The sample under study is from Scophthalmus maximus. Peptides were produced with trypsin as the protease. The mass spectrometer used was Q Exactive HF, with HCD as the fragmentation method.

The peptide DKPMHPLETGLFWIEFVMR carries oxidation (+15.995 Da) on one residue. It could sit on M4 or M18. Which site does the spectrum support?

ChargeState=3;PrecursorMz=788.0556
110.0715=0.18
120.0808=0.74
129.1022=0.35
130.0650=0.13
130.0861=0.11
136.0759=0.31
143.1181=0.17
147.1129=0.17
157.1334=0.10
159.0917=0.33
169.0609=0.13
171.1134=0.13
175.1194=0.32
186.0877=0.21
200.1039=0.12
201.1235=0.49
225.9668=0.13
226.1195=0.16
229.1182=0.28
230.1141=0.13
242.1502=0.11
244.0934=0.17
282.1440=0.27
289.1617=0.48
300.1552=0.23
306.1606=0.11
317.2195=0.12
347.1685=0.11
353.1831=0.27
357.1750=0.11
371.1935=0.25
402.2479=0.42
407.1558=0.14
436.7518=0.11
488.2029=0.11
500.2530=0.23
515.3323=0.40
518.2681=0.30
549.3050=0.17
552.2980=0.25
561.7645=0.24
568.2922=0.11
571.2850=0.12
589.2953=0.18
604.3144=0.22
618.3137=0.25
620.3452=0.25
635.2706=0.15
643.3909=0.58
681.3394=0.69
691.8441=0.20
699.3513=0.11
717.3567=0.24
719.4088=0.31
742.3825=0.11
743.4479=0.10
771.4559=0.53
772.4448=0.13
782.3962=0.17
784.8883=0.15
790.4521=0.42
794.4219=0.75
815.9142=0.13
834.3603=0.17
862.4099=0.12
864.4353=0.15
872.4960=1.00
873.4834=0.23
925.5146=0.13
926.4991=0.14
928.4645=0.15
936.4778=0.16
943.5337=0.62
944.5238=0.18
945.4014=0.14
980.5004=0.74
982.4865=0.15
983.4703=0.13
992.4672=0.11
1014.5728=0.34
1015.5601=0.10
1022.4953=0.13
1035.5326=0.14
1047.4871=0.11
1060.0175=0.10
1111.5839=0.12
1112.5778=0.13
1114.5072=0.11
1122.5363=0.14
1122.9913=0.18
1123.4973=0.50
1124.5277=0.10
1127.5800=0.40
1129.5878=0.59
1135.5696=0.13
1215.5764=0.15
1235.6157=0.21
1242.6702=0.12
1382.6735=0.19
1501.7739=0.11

Looking at y5 at 681.3394, y6 at 794.4219 and y7 at 980.5004, the match is with M4, not with M18. The site is M4, that is, DKPM(+15.99)HPLETGLFWIEFVMR.

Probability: 90%
Peak assignments:
mz,ion
794.42,y6
980.50,y7
120.08,Imm-F
681.34,y5
1127.58,y8
159.09,Imm-W
175.12,y1
552.30,y4
618.31,b11(2+)
561.76,b10(2+)
1235.62,b11
691.84,b12(2+)
1382.67,b12
110.07,Imm-H
782.40,prec-17(3+)
226.12,b2-18
784.89,b13(2+)
1122.54,b10
1047.49,b9-18
306.16,y2
1060.02,y17(2+)
Likely also present: GQDM(+15.99)ETEAHQNKLEEMINELAVAMTAVK (4+), giving y1 147.11, b2 186.09, y3 317.22, y5 549.31, y6 620.35, y7 719.41, y8 790.45